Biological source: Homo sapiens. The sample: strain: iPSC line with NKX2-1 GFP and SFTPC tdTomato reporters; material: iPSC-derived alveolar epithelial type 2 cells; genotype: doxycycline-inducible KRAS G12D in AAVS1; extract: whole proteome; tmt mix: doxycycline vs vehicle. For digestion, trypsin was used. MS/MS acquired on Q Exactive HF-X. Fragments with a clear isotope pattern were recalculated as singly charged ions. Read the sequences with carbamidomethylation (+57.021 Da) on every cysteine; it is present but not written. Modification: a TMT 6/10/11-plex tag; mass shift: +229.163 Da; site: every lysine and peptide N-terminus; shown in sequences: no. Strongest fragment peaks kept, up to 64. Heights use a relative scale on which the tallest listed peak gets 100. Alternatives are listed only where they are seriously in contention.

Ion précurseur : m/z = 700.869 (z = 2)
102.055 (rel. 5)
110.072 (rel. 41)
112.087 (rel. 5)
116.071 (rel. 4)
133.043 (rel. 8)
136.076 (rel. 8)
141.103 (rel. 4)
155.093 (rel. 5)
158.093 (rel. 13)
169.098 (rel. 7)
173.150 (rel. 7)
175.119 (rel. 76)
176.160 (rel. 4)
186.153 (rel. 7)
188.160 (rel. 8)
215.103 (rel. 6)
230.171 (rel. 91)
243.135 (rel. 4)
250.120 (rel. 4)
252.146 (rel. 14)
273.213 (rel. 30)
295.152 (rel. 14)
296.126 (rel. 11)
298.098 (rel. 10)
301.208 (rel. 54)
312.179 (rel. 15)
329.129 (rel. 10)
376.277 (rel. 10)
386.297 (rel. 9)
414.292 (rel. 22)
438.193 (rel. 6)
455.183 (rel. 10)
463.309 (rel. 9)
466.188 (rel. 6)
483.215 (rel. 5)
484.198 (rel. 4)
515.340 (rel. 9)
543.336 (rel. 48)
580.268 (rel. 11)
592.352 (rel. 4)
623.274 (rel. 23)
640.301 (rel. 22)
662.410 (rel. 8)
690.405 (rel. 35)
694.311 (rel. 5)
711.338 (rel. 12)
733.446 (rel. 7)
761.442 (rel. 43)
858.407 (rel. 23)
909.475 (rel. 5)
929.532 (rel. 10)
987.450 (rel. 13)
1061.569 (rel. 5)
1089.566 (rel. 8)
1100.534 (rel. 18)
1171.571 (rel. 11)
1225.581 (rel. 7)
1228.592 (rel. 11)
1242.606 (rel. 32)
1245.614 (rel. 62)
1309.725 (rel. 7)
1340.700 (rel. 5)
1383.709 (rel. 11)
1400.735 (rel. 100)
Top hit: ALEFAPACHR (prob. 99%)
Modified residues: only the fixed ones
Explained intensity: 75%
Cleavages seen: 8 of 9
Order not shown by the fragments: P6-A7
Annotated peaks: 175.119 -> y(1), 312.179 -> y(2), 640.301 -> y(5), 711.338 -> y(6), 858.407 -> y(7), 987.450 -> y(8), 1100.534 -> y(9), 301.208 -> b(1), 414.292 -> b(2), 543.336 -> b(3), 690.405 -> b(4), 761.442 -> b(5), 929.532 -> b(7), 1089.566 -> b(8), 158.093 -> y(1)-NH3, 295.152 -> y(2)-NH3, 455.183 -> y(3)-NH3, 623.274 -> y(5)-NH3, 694.311 -> y(6)-NH3, 273.213 -> a(1), 386.297 -> a(2), 515.340 -> a(3), 662.410 -> a(4), 733.446 -> a(5), 1061.569 -> a(8), 1400.735 -> parent, 141.103 -> int. AP-CO, 169.098 -> int. AP, 243.135 -> int. LE, 298.098 -> int. CH, 329.129 -> int. PAC, 466.188 -> int. PACH, 102.055 -> imm. E, 110.072 -> imm. H, 112.087 -> imm. R-NH3, 133.043 -> imm. C(cam), 230.171 -> cleaved tag